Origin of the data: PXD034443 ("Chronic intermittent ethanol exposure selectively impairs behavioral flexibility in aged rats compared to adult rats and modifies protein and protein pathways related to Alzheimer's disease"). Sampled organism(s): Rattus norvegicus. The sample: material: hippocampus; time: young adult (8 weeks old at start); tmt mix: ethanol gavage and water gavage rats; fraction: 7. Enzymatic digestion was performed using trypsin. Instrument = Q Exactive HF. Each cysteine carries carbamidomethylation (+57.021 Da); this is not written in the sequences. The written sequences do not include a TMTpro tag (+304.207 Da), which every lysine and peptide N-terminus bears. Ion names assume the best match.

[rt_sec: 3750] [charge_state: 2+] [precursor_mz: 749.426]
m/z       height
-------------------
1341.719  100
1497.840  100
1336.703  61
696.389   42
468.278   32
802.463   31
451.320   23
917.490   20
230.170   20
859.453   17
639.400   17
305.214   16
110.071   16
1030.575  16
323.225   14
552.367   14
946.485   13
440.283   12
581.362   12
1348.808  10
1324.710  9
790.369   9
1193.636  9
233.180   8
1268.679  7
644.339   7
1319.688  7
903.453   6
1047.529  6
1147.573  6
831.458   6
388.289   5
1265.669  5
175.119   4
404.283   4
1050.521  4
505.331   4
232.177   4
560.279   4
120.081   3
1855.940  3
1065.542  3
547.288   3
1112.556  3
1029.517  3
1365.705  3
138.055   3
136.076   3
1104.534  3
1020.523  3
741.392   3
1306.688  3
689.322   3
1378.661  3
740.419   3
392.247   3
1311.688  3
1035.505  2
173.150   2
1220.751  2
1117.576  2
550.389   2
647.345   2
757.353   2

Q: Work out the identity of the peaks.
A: y1 +K at 451.320 | y2 +T at 552.367 | y3 +S at 639.400 | y4 +Y at 802.463 | y5 +D at 917.490 | y6 +I at 1030.575 | b1 +Y at 468.278 | b2 +I at 581.362 | b3 +D at 696.389 | b4 +Y at 859.453 | b5 +S at 946.485 | b6 +T at 1047.529 | b6-H2O at 1029.517 | a1 at 440.283 | a4 at 831.458 | p-H2O++ at 740.419 | p at 1497.840 | immonium Y at 136.076 | whole tag at 305.214

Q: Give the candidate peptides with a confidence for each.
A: YIDYSTK - 99%

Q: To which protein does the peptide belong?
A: Diacylglycerol kinase alpha (Dgka, P51556), residues 19 to 25.

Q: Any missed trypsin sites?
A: It has none.

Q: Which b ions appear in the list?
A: b1, b2, b3, b4, b5 and b6.

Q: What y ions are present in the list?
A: y1, y2, y3, y4, y5 and y6.